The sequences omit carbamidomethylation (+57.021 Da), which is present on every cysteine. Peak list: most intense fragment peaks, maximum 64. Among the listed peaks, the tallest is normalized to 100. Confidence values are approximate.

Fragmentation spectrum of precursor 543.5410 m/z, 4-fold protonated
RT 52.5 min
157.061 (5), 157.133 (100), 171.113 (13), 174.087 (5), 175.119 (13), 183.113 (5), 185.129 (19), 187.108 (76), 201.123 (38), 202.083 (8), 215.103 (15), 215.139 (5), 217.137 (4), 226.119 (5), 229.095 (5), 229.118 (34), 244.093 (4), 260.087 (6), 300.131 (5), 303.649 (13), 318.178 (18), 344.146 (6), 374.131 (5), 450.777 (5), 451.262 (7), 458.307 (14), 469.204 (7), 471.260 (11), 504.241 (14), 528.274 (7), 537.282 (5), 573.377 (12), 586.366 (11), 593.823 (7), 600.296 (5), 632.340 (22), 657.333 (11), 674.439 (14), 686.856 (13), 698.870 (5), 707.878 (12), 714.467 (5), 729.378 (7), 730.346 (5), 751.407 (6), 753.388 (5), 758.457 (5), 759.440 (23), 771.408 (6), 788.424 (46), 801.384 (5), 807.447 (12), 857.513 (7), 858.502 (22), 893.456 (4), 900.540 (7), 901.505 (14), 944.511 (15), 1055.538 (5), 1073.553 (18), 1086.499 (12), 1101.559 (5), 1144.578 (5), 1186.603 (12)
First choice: AINSGDIKDLNELGVKADGNK
Estimated confidence: good
Modified residues: none | Chemical formula: C91H155N27O34 | Monoisotopic mass: 2170.1230 Da | Bond coverage: 10 of 20 | Protein's organism: Streptococcus mutans | Neutral mass: 2170.135 Da | Order taken from the database: A1-I2, N3-S4, G5-D6, I7-K8, D9-L10, N11-E12, G14-V15, A17-D18, G19-K21
What each peak is: 157.133 a_2; 185.129 b_2; 244.093 int ADG; 260.087 int SGD; 318.178 y_3; 374.131 int NSGD; 451.262 y_9++; 504.241 y_5; 632.340 y_6; 686.856 y_13++; 771.408 y_8-NH3; 788.424 y_8; 807.447 y_15++; 893.456 y_17++; 901.505 y_9; 1144.578 y_11

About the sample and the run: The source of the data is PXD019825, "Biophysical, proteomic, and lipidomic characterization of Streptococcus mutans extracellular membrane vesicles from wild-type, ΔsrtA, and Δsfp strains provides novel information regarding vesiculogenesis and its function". Organism(s): Streptococcus mutans serotype C. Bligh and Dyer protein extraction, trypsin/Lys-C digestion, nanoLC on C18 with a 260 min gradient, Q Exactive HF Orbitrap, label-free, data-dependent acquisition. Recorded for this sample: material: cytoplasmic membrane; medium: Terleckyj defined medium; genotype: srtA deletion. Protein cleavage by trypsin. Which instrument? Q Exactive HF.